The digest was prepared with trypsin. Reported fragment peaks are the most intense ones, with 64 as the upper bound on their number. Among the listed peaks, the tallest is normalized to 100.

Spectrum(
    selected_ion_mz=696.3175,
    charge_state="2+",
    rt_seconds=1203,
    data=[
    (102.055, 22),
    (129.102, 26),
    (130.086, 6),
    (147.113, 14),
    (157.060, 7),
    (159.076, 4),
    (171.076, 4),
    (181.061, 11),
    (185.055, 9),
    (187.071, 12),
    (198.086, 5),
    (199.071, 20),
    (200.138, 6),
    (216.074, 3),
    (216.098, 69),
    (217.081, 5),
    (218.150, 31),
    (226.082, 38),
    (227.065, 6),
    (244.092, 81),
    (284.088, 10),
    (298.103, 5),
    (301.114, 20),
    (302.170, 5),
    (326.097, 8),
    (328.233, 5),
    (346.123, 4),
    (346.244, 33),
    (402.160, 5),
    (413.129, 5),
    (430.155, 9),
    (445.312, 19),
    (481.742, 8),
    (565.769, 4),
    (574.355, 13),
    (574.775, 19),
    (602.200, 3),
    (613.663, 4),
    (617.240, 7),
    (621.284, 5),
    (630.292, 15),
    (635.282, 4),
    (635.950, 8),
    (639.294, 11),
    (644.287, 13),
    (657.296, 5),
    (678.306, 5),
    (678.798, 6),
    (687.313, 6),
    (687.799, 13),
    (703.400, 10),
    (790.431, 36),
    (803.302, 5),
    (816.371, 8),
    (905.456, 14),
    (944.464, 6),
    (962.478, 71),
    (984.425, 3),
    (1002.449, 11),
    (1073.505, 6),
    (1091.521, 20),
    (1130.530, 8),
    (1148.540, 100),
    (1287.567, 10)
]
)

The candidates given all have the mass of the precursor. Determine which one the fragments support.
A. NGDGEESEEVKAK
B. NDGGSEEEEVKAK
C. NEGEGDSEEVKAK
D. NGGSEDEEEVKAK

NEGEGDSEEVKAK, listed as C. Totals of matched b and y ions: 9 for A, 7 for B, 18 for C and 7 for D.

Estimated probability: 99%
Interpreted peaks: 102.055 is imm(E), 129.102 is y1-H2O, 130.086 is y1-NH3, 147.113 is y1, 159.076 is int. EG-CO, 187.071 is int. EG, 199.071 is int. SE-H2O, 200.138 is y2-H2O, 216.098 is a2, 217.081 is int. SE, 218.150 is y2, 226.082 is b2-H2O, 227.065 is b2-NH3, 244.092 is b2, 284.088 is b3-NH3, 301.114 is b3, 328.233 is y3-H2O, 346.123 is int. SEE, 346.244 is y3, 402.160 is a4, 413.129 is b4-NH3, 430.155 is b4, 445.312 is y4, 481.742 is y9²⁺, 565.769 is y11-H2O²⁺, 574.355 is y5, 574.775 is y11²⁺, 602.200 is b6, 630.292 is y12-H2O²⁺, 639.294 is y12²⁺, 687.313 is prec-H2O²⁺, 687.799 is prec-NH3²⁺, 703.400 is y6, 790.431 is y7, 905.456 is y8, 944.464 is y9-H2O, 962.478 is y9, 1073.505 is y10-H2O, 1091.521 is y10, 1130.530 is y11-H2O, 1148.540 is y11